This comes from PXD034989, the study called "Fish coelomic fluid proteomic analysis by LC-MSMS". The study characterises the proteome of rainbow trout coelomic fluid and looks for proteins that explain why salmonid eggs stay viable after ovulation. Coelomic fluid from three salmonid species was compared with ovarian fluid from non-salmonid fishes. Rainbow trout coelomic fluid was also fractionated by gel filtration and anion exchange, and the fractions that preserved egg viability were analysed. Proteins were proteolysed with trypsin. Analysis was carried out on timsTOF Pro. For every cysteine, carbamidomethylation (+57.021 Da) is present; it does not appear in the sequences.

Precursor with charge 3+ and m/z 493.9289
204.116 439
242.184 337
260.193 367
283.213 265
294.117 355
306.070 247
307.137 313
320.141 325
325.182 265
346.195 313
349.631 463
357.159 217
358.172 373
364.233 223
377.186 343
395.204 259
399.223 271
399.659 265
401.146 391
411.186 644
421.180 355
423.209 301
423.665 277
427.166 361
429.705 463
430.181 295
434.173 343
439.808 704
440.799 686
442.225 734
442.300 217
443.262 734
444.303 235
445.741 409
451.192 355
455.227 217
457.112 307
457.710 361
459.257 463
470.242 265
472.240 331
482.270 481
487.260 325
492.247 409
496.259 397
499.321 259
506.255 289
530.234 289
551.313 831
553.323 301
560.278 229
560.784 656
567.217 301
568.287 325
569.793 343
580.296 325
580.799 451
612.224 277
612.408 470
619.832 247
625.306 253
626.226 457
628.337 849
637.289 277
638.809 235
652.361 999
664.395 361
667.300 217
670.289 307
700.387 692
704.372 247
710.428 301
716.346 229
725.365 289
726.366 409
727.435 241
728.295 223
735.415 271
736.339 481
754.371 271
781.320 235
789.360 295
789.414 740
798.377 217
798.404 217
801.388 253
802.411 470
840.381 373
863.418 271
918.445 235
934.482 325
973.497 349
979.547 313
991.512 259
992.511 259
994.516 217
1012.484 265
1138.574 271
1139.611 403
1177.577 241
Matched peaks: {"y2-H2O": 242.184, "y2": 260.193, "y8²⁺": 445.741, "y9-H2O²⁺": 487.260, "y9²⁺": 496.259, "y5": 551.313, "y10-H2O²⁺": 560.784, "y10²⁺": 569.793, "y6": 652.361, "y7": 789.414, "y9-H2O": 973.497, "y9": 991.512, "y9 13C": 992.511, "y10": 1138.574}
Best match: LEVFTTHTFSGLK
Assignment confidence: 0.99
Modifications: none
Calculated monoisotopic mass: 1478.7769 Da
Precursor error: -8.1 ppm
Bond coverage: 7 of 12
From protein: Insulin like growth factor binding protein acid labile subunit (igfals, A0A8C9WZS8)
Protein positions: 440-452
Precursor neutral mass: 1478.765 Da
Stretches of unproven order: L1-V3, F9-G11, L12-K13